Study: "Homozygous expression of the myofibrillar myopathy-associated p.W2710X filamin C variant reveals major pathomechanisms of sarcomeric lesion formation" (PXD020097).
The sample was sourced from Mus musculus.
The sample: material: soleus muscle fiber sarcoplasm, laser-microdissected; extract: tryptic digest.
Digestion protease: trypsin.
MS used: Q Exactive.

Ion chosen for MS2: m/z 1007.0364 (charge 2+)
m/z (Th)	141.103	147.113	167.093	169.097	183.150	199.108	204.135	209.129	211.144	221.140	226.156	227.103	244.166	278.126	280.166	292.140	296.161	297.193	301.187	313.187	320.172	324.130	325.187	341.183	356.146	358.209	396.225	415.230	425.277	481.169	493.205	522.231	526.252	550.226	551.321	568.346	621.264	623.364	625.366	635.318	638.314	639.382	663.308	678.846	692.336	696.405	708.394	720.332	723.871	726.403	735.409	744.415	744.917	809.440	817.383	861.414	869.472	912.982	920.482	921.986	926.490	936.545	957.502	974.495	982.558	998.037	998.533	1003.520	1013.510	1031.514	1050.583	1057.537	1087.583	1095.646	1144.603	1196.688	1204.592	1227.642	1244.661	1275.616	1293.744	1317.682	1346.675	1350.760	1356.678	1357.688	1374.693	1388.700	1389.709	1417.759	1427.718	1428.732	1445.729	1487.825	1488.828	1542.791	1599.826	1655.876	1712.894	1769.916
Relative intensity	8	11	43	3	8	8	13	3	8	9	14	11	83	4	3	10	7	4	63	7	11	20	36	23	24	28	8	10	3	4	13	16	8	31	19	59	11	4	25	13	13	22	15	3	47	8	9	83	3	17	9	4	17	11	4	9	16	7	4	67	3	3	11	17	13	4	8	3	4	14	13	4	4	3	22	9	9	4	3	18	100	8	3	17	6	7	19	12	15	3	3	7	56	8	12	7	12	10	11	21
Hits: {"VAPEEH[+57.0215]PTLLTEAPLNPK": "favoured"}
Precursor neutral mass: 2012.058 Da
Fragment ions:
| m/z | ion |
|---|---|
| 1293.74 | y12 |
| 720.33 | b6 |
| 244.17 | y2 |
| 921.99 | y16++ |
| 568.35 | y5 |
| 1445.73 | b13 |
| 692.34 | a6 |
| 325.19 | int PLN |
| 550.23 | int PEEH[+57.0215] |
| 358.21 | y3 |
| 356.15 | int PEE |
| 341.18 | y3-NH3 |
| 639.38 | y6 |
| 1144.60 | b10 |
| 1769.92 | b16 |
| 324.13 | int EH[+57.0215] |
| 551.32 | y5-NH3 |
| 1374.69 | b12 |
| 522.23 | int EH[+57.0215]PT |
| 869.47 | y8 |
| 226.16 | y2-H2O |
| 1031.51 | b9 |
| 982.56 | y9 |
| 1599.83 | y14-NH3 |
| 1488.83 | y13 M+1 |
| 227.10 | int PE |
| 147.11 | y1 |
| 957.50 | y17++ |
| 1655.88 | b15 |
| 292.14 | int H[+57.0215]P |
| 735.41 | y13-H2O++ |
| 1196.69 | y11 |
| 211.14 | int PL |
| 141.10 | int AP-CO |
| 1487.83 | y13 |
| 998.53 | p-NH3++ |
| 199.11 | int PT |
| 526.25 | b5 |
| 396.23 | int APLN |
| 183.15 | int PL-CO |
| 1542.79 | b14 |
| 1357.69 | b12-H2O M+1 |
| 912.98 | y16-H2O++ |
| 1356.68 | b12-H2O |
| 1227.64 | b11-H2O |
| 998.04 | p-H2O++ |
| 744.42 | y13++ |
| 817.38 | b7 |
| 1013.51 | b9-H2O |
| 1427.72 | b13-H2O |
| 1095.65 | y10 |
| 169.10 | int AP |
| 678.85 | b12-H2O++ |
| 1003.52 | a9 |
| 425.28 | int PTLL |